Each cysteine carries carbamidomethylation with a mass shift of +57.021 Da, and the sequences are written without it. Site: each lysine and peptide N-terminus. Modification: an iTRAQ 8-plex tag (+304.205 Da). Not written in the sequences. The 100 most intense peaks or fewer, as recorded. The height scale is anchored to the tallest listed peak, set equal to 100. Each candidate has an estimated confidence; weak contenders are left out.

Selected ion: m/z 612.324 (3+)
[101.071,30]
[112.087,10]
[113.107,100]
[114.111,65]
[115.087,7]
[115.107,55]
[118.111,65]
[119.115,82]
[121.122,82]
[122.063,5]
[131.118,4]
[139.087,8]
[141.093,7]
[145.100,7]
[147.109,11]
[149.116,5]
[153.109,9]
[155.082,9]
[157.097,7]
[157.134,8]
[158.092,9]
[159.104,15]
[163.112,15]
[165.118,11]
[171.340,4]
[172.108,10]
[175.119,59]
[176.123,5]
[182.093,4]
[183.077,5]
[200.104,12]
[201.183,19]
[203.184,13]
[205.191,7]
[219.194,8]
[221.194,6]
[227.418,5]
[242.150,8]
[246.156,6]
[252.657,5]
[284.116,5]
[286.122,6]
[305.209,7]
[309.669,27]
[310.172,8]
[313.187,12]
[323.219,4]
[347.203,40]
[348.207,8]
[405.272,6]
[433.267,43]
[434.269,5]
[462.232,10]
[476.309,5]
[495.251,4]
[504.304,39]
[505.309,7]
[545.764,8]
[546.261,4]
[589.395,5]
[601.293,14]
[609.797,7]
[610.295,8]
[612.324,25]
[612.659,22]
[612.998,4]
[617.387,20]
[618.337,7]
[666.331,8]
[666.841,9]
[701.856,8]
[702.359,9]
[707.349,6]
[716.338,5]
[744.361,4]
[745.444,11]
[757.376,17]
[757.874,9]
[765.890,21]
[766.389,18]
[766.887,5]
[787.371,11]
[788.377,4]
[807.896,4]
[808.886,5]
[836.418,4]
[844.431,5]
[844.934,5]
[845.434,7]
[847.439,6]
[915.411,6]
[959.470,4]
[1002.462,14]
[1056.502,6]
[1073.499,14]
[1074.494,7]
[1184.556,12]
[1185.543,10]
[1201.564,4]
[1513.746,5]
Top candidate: QALQASQADRDTAR [confident, 99%]
Modified residues: only the fixed ones
Chemical formula: C67[13C]7H127N26[15N]O27
Monoisotopic mass: 1833.9600 Da
Bonds covered: 9 of 13
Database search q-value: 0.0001
Order not shown by the fragments: A5-D9
Marked peaks: 101.071 immonium Q | 112.087 immonium R-NH3 | 113.107 reporter ion | 114.111 reporter ion | 115.107 reporter ion | 118.111 reporter ion | 119.115 reporter ion | 121.122 reporter ion | 158.092 y1-NH3 | 172.108 int. QA-CO | 175.119 y1 | 176.123 y1 isotope | 200.104 int. QA | 242.150 int. LQ | 246.156 y2 | 309.669 y5++ | 310.172 y5++ isotope | 313.187 int. ALQ | 347.203 y3 | 348.207 y3 isotope | 405.272 a1 | 433.267 b1 | 434.269 b1 isotope | 462.232 y4 | 476.309 a2 | 504.304 b2 | 505.309 b2 isotope | 545.764 y10++ | 546.261 y10++ isotope | 589.395 a3 | 601.293 y11-NH3++ | 609.797 y11++ | 610.295 y11++ isotope | 612.324 p+++ | 612.659 p+++ isotope | 612.998 p+++ 2nd isotope | 617.387 b3 | 618.337 y5 | 666.331 y12++ | 701.856 y13++ | 702.359 y13++ isotope | 716.338 y6-NH3 | 745.444 b4 | 787.371 y7-NH3 | 788.377 y7-NH3 isotope | 915.411 y8-NH3 | 1002.462 y9-NH3 | 1073.499 y10-NH3 | 1074.494 y10-NH3 isotope | 1201.564 y11-NH3

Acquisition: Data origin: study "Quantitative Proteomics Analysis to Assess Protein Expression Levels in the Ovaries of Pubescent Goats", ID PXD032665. Taxon: Capra hircus. Conditions of this sample: strain: Anhui white goat; material: ovary; itraq mix: prepubertal and pubertal ovaries. The enzyme used for digestion was trypsin. The experiment used Q Exactive HF as its mass spectrometer.